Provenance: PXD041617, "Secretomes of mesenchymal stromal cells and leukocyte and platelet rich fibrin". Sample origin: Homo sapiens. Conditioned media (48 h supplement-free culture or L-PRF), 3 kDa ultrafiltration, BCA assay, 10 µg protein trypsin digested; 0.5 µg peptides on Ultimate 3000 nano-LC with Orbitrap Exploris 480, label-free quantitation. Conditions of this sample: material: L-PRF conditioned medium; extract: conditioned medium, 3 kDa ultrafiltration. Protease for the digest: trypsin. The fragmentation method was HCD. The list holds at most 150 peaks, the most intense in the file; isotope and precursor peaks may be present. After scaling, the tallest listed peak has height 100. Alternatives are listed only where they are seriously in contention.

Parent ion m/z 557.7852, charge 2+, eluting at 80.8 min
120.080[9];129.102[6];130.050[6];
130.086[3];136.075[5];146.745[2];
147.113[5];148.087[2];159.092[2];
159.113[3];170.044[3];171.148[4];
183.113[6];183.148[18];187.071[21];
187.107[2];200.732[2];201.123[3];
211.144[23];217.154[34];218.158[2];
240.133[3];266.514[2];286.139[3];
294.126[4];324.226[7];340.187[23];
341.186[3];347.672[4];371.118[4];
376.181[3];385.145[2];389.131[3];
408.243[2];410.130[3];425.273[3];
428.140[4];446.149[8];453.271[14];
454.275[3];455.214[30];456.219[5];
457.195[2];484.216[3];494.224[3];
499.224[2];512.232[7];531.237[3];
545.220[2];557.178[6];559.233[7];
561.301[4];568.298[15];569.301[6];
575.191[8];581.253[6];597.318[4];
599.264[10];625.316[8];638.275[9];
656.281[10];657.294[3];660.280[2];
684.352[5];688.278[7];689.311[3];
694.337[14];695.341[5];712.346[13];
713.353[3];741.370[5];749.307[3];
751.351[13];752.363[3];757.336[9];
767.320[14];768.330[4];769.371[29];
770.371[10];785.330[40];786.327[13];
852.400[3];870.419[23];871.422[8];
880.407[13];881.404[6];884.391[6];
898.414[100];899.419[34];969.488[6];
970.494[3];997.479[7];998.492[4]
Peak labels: {"183.148": "a2", "187.071": "int GE", "211.144": "b2", "217.154": "y2", "218.158": "y2 iso1", "286.139": "int GEV", "324.226": "b3", "340.187": "int PIE", "341.186": "int PIE iso1", "389.131": "int EDGS", "425.273": "a4", "453.271": "b4", "454.275": "b4 iso1", "455.214": "int PIED", "456.219": "int PIED iso1", "512.232": "int PIEDG", "568.298": "b5", "569.301": "b5 iso1", "599.264": "int PIEDGS", "625.316": "b6", "684.352": "a7", "694.337": "b7-H2O", "695.341": "b7-H2O iso1", "712.346": "b7", "713.353": "b7 iso1", "751.351": "b8-H2O", "769.371": "b8", "770.371": "b8 iso1", "870.419": "a9", "871.422": "a9 iso1", "880.407": "b9-H2O", "881.404": "b9-H2O iso1", "898.414": "b9", "899.419": "b9 iso1", "969.488": "a10", "970.494": "a10 iso1", "997.479": "b10", "998.492": "b10 iso1"}
Assignment: IPIEDGSGEVV 90% or PIIEDGSGEVV 5%
These differ by one swap of neighbours.
Mods: none; Backbone bonds with an ion: 9 of 10; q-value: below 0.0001; Species: Homo sapiens; Observed mass: 1113.556 Da; Specificity: one end was not made by the enzyme; Residues whose order the peaks leave open: I1-P2